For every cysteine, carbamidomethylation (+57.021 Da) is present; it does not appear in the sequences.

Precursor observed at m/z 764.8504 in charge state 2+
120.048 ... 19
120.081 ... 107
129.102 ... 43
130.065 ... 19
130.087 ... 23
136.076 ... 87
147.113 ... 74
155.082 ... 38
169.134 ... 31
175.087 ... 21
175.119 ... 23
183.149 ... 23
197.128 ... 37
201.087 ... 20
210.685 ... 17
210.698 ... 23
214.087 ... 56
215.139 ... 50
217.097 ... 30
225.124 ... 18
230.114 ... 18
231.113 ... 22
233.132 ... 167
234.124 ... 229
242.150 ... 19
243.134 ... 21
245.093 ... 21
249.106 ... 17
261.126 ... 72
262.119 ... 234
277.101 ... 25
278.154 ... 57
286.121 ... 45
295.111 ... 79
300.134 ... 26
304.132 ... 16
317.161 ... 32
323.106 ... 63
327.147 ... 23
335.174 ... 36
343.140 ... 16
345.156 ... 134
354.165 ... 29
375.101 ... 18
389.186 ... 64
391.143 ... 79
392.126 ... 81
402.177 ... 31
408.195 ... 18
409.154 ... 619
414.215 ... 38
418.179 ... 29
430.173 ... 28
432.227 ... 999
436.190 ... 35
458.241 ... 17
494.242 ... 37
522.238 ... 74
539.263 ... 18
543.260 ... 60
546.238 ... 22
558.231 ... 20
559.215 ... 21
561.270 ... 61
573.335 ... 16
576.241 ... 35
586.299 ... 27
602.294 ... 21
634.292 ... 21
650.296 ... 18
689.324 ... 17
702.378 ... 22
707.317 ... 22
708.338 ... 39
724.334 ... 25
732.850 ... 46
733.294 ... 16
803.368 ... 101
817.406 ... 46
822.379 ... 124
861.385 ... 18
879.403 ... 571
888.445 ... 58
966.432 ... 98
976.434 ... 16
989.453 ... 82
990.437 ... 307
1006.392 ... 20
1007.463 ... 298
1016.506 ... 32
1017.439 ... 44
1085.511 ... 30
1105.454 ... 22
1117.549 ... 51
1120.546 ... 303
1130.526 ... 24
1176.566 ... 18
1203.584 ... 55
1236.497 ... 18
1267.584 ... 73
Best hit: NFM(ox)IQGGGFEPGMK
Posterior probability: 99%
Alternative assignments: none close
Calculated monoisotopic mass: 1527.6850 Da | Precursor mass error: +0.8 ppm | Matched intensity: 74% | Bond coverage: 11 of 13 | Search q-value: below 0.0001 | Species: Cupriavidus necator | Residues whose order the peaks leave open: N1-F2
Peaks accounted for:
120.081: imm. F
129.102: y1-H2O+
130.087: y1-NH3+
147.113: y1+
155.082: int PG
234.124: a2+
242.150: int IQ
245.093: b2-NH3+
261.126: y2-NH3+
262.119: b2+
278.154: y2+
286.121: int PGM
295.111: int FM(ox)
335.174: y3+
345.156: b3-CH4SO+
389.186: int M(ox)IQ
391.143: b3-H2O+
392.126: b3-NH3+
408.195: int FM(ox)I
409.154: b3+
414.215: y4-H2O+
432.227: y4+
458.241: b4-CH4SO+
494.242: a4+
522.238: b4+
543.260: y5-H2O+
561.270: y5+
586.299: b5-CH4SO+
602.294: y12-CH4SO++
634.292: y12++
650.296: b5+
707.317: b6+
708.338: y6+
732.850: prec-CH4SO++
822.379: y8+
861.385: y9-H2O+
879.403: y9+
989.453: y10-H2O+
990.437: y10-NH3+
1007.463: y10+
1120.546: y11+
1130.526: b11-CH4SO+
1203.584: y12-CH4SO+
1267.584: y12+

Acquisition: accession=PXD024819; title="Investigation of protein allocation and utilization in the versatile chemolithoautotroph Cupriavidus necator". In terms of species, the sample is from Cupriavidus necator H16. Proteolysis was carried out with trypsin. Fragmentation: HCD; instrument: Q Exactive HF.